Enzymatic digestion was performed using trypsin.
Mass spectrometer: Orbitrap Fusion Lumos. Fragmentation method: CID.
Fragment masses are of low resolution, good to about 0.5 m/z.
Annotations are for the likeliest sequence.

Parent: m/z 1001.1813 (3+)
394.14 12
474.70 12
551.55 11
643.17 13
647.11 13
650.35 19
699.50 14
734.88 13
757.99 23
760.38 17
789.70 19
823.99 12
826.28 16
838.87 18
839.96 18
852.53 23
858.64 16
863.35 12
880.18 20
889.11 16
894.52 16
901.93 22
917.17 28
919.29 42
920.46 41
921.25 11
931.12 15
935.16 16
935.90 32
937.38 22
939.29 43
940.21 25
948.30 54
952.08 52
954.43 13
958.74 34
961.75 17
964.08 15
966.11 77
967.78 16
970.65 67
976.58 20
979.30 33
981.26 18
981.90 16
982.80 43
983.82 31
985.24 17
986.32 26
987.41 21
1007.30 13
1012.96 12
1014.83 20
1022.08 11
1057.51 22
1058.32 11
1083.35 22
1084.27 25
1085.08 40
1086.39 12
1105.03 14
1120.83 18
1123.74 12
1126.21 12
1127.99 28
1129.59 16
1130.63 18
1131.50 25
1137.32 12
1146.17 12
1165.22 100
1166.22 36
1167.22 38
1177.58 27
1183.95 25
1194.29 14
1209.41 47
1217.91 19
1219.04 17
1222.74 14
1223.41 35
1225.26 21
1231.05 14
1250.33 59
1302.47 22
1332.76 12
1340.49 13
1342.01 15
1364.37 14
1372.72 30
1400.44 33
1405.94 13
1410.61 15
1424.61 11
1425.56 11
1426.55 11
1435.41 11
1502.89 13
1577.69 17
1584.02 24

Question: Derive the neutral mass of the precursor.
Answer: 3000.522 Da; that is (m/z − 1.00728) times 3.

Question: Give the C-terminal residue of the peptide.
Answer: Arginine, i.e. R.

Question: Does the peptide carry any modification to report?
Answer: Yes, it is modified: carbamidomethylation on C1.

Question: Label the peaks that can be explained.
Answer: 650.35 (y5+), 789.70 (y15++), 894.52 (y17++), 948.30 (y8+), 970.65 (b19++), 1022.08 (y19++), 1057.51 (y20++), 1086.39 (y21++), 1129.59 (y22++), 1165.22 (y23++), 1209.41 (y11+), 1250.33 (y25++), 1424.61 (b14+), 1425.56 (b14+ 13C), 1577.69 (y15+)

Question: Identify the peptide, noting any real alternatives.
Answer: C[+57.0215]VNEGIASGAVRPLPATVFGGGQLEQAFR
Match probability: 99%
Runners-up: none

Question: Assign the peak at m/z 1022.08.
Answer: Ion: y19++. m/z: 1022.08. Corresponds to the last 19 residues (VRPLPATVFGGGQLEQAFR), charge 2+.

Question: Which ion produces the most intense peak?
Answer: Peak at m/z 1165.22, assigned y23++: the last 23 residues (ASGAVRPLPATVFGGGQLEQAFR), charge 2+.